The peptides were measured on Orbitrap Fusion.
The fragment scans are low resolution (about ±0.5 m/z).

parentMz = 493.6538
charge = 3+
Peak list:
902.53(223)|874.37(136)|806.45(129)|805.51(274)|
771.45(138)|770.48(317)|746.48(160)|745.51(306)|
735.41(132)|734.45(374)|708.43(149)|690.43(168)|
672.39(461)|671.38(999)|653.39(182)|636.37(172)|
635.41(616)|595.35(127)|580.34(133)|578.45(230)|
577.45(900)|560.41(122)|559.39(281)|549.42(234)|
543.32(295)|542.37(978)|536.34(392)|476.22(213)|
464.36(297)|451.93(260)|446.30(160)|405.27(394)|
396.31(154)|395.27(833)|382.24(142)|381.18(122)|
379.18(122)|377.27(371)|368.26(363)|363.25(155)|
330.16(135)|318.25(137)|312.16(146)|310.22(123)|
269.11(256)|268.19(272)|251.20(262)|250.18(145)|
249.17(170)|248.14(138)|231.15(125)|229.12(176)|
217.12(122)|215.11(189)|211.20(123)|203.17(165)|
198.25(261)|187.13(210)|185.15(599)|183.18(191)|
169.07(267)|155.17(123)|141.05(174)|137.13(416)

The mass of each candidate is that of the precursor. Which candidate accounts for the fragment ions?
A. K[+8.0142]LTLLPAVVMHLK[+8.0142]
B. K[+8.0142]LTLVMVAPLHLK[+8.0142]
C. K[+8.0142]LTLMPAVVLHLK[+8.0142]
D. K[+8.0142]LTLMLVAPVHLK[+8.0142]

A

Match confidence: 99%
Peak annotations:
137.13 → y1-H2O
155.17 → y1
203.17 → y3 2+
251.20 → y2-NH3
268.19 → y2
318.25 → y5 2+
377.27 → y10 3+
405.27 → y3
446.30 → b4-H2O
451.93 → y8 2+
464.36 → b4
536.34 → y4
549.42 → a5
559.39 → b5-H2O
577.45 → b5
578.45 → b5 isotope
635.41 → y5
636.37 → y5 isotope
734.45 → y6
735.41 → y6 isotope
745.51 → b7
746.48 → b7 isotope
805.51 → y7
806.45 → y7 isotope
902.53 → y8